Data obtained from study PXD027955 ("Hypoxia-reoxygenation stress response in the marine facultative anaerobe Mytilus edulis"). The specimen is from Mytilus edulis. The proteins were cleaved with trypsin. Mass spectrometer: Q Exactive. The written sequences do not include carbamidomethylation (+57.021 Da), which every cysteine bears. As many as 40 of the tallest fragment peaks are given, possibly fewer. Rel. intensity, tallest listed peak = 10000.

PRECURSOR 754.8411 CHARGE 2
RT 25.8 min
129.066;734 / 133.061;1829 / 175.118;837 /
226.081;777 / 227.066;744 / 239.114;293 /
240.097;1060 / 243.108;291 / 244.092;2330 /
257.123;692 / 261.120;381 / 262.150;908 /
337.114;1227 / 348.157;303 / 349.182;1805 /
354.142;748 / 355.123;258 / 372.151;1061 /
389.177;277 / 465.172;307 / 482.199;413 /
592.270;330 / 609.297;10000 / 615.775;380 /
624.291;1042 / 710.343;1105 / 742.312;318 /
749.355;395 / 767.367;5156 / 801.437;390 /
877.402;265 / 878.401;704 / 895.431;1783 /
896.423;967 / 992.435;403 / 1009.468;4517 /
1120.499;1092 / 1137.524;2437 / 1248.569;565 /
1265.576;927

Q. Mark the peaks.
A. 175.118 (y1); 226.081 (b2-H2O); 227.066 (b2-NH3); 243.108 (internal QN); 244.092 (b2); 257.123 (internal QQ); 261.120 (internal PY); 262.150 (y2); 348.157 (internal PYS); 349.182 (y3); 354.142 (b3-H2O); 355.123 (b3-NH3); 372.151 (b3); 482.199 (b4-H2O); 592.270 (y5-NH3); 609.297 (y5); 624.291 (y11-H2O 2+); 710.343 (y6); 742.312 (b6); 749.355 (y7-H2O); 767.367 (y7); 878.401 (y8-NH3); 895.431 (y8); 992.435 (y9-NH3); 1009.468 (y9); 1120.499 (y10-NH3); 1137.524 (y10); 1265.576 (y11)

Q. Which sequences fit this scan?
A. DQQQNQGTPYSSR 0.99

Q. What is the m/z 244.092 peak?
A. m/z 244.092 is due to b2, that is, the first 2 residues (DQ), charge 1+.

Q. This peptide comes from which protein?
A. LIM and SH3 domain protein Lasp,LIM zinc-binding domain-containing Nebulette,LIM and SH3 domain protein 1 (MEDL_34503, A0A8S3SQT2), residues 222 to 234.

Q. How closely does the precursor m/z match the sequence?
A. m/z calculated: 754.8399. Resulting error: +1.7 ppm.

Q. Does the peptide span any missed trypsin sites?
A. Count: 0.